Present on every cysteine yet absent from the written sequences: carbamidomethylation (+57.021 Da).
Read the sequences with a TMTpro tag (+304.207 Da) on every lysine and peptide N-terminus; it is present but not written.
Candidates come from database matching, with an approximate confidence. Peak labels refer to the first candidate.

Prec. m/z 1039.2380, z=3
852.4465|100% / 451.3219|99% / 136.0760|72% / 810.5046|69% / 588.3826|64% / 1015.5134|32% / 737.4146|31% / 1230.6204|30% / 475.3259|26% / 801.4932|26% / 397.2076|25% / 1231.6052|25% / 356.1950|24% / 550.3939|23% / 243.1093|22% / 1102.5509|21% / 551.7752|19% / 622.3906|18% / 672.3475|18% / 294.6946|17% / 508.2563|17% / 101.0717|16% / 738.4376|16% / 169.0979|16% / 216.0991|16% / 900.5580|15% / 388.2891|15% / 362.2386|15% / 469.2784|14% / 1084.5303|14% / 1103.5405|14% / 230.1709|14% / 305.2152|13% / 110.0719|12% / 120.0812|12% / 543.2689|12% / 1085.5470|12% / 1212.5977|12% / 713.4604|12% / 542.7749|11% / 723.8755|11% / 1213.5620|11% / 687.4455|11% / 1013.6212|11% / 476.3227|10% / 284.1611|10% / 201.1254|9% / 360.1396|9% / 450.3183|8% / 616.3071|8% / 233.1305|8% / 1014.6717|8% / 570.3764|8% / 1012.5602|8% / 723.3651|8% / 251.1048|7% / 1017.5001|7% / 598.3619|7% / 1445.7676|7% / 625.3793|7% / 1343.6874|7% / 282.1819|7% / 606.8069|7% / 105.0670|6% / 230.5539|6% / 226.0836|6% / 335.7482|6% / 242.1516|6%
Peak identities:
451.3219	y(1) +K
588.3826	y(2) +H
294.6946	y(2)++
687.4455	y(3) +V
801.4932	y(4) +N
900.5580	y(5) +V
362.2386	b(1) +G
475.3259	b(2) +I
622.3906	b(3) +F
737.4146	b(4) +D
852.4465	b(5) +D
1015.5134	b(6) +Y
1102.5509	b(7) +S
1230.6204	b(8) +Q
1343.6874	b(9) +I
1084.5303	b(7)-H2O
1212.5977	b(8)-H2O
1213.5620	b(8)-NH3
201.1254	SL internal
216.0991	SQ internal
242.1516	QI internal
251.1048	YS internal
360.1396	TEE internal
101.0717	immonium Q
110.0719	immonium H
120.0812	immonium F
136.0760	immonium Y
305.2152	whole tag
Assignment: GIFDDYSQITSLVTEEIVNVHK, confident, 99%
Modified residues: only the fixed ones | Calculated mass: 3114.6734 Da | Explained intensity: 57% | Bonds covered: 14 of 21 | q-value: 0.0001 | Protein's organism: Mus musculus | Precursor neutral mass: 3114.692 Da | Order not fixed by the main ion series: T10-I17

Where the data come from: Sample: Mus musculus. Conditions of this sample: material: medial prefrontal cortex. Digestion of the proteins employed trypsin. MS instrument: Orbitrap Fusion Lumos.